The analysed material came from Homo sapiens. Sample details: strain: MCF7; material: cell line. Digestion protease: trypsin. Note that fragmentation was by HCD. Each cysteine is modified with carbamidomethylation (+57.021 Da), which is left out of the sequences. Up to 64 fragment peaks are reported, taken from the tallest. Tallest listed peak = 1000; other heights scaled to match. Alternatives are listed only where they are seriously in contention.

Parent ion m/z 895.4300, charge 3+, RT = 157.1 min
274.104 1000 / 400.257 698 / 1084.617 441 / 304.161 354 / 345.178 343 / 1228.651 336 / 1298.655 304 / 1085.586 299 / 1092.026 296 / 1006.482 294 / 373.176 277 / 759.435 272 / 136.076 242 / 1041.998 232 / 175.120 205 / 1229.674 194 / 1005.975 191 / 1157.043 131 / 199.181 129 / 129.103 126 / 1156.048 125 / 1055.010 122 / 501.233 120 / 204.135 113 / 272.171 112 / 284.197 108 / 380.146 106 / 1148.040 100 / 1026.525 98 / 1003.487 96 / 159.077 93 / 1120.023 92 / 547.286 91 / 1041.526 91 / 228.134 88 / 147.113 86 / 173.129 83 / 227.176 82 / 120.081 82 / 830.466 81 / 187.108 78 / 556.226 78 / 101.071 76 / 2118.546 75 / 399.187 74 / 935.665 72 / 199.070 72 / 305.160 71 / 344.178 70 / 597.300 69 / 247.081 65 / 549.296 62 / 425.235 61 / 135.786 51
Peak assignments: {"175.12": "y1+", "304.16": "y2+", "547.29": "y4+", "759.44": "y6+", "1084.62": "y9+", "1228.65": "y11+", "1005.98": "y17++", "1092.03": "y19++", "1156.05": "y20++", "159.08": "b2+", "274.10": "b3+", "373.18": "b4+", "501.23": "b5+", "345.18": "a4+", "228.13": "internal VQ", "101.07": "immonium Q", "136.08": "immonium Y", "1006.48": "y17++ M+1"}
Suggested sequence: TGDVQTASYCMLQGSPLDVLKDER via the M+1 peak 0.90
Modified residues: only the fixed ones
Calculated mass: 2682.2629 Da
Matched intensity: 52%
Cleavages seen: 11 of 23
Stretches of unproven order: T1-G2, T6-A7, S8-Q13, G14-S15, P16-D18, V19-L20, K21-D22